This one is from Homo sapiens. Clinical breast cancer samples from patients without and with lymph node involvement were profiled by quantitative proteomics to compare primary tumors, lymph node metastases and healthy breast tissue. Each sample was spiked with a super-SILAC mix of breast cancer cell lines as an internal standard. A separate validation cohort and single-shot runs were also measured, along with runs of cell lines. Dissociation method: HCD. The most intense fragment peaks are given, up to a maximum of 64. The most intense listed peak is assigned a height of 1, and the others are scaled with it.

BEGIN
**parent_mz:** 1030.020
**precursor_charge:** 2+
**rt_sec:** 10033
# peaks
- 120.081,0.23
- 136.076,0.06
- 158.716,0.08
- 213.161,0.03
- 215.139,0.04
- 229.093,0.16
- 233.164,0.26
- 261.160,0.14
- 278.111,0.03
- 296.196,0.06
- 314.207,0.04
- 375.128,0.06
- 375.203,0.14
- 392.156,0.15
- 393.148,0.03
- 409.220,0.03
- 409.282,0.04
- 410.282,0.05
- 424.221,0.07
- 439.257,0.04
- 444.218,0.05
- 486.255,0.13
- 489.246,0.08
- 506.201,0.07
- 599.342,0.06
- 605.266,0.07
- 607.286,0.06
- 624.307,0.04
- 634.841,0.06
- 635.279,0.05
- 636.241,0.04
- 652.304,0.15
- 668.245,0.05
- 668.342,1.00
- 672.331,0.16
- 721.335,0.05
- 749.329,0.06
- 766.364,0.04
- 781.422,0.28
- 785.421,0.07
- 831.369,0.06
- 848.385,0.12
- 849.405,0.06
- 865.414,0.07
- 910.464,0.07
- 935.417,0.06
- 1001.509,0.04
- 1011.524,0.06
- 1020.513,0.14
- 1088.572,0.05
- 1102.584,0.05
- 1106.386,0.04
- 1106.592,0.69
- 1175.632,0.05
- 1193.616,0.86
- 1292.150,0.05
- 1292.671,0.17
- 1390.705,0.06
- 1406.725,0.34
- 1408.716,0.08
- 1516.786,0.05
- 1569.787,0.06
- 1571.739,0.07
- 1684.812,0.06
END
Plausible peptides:
1. FINNYNVSPVELPFGGYK via the M+1 peak - 0.90
Mods: none; Monoisotopic mass: 2057.0258 Da; Protein: 4-trimethylaminobutyraldehyde dehydrogenase (ALDH9A1, P49189); Residues: 444-461; Observed mass: 2058.025 Da (M+1 peak); Stretches of unproven order: F1-I2, P9-V10, P13-F14, G15-K18
Identified fragments:
ion	m/z
y4	424.221
y6	668.342
y7	781.422
y8	910.464
y10	1106.592
y11	1193.616
y12	1292.671
y13	1406.725
y14	1569.787
b2	261.160
b3	375.203
b4	489.246
b5	652.304
b6	766.364
b7	865.414
b12	1390.705
y10-H2O	1088.572
y11-H2O	1175.632
b5-NH3	635.279
b6-NH3	749.329
b7-NH3	848.385
b8-NH3	935.417
a2	233.164
prec-H2O^2	1020.513
internal NN	229.093
internal NY	278.111
internal NNY	392.156
internal PVEL	439.257
internal NNYN	506.201
imm. F	120.081
imm. Y	136.076